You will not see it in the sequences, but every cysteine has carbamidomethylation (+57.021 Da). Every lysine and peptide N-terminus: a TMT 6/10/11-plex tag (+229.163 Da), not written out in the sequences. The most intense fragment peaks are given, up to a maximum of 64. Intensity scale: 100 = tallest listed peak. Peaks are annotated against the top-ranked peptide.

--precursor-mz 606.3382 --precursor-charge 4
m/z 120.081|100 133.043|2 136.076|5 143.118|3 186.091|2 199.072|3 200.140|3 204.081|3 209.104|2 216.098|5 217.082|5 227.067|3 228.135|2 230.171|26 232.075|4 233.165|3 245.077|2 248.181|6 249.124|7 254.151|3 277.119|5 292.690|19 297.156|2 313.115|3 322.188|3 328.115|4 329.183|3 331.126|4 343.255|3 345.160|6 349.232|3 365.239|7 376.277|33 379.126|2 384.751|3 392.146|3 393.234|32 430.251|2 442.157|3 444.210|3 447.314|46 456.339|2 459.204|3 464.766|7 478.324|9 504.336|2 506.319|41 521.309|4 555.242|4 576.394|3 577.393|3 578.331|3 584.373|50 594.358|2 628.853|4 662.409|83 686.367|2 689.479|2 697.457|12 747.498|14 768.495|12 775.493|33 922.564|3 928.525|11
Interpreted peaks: y(1) +K 376.28 | y(2) +A 447.31 | y(3) +H 584.37 | y(3)(2+) 292.69 | y(4) +I 697.46 | y(4)(2+) 349.23 | y(5) +A 768.50 | y(5)(2+) 384.75 | y(6) +C 928.53 | y(6)(2+) 464.77 | y(7)(2+) +L 521.31 | y(8)(2+) +N 578.33 | y(9)(2+) +T 628.85 | y(10)(2+) +D 686.37 | b(1) +Y 393.23 | b(2) +L 506.32 | b(4) +VG 662.41 | b(5) +L 775.49 | b(6) +F 922.56 | a(1) 365.24 | a(2) 478.32 | a(3) 577.39 | a(5) 747.50 | internal DT-18 199.07 | internal NL-28 200.14 | internal CA-28 204.08 | internal HA 209.10 | internal TN 216.10 | internal DT 217.08 | internal ED-18 227.07 | internal NL 228.14 | internal CA 232.08 | internal ED 245.08 | internal FE-28 249.12 | internal FE 277.12 | internal DTN-18 313.12 | internal AIH 322.19 | internal TNL 329.18 | internal DTN 331.13 | internal LCA 345.16 | internal FED 392.15 | internal DTNL 444.21 | internal NLCA 459.20 | Imm-F 120.08 | Imm-C(cam) 133.04 | Imm-Y 136.08 | tag ion 230.17
Match: YLVGLFEDTNLCAIHAK
Estimated confidence: very strong, 99%
Modified residues: only the fixed ones
Elemental formula: C105[13C]8H178N24[15N]2O30S
Monoisotopic mass: 2421.3132 Da
Error: +4.3 ppm
Matched intensity: 93%
Bond coverage: 15 of 16
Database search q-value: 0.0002
Neutral mass: 2421.324 Da
Cleavage: one end was not made by the enzyme

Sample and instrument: The sample was taken from Mus musculus. The sample: material: spinal cord, Triton X-100 insoluble fraction; extract: 0.5% Triton X-100 insoluble fraction. The protease used was trypsin. Measured on Orbitrap Fusion Lumos.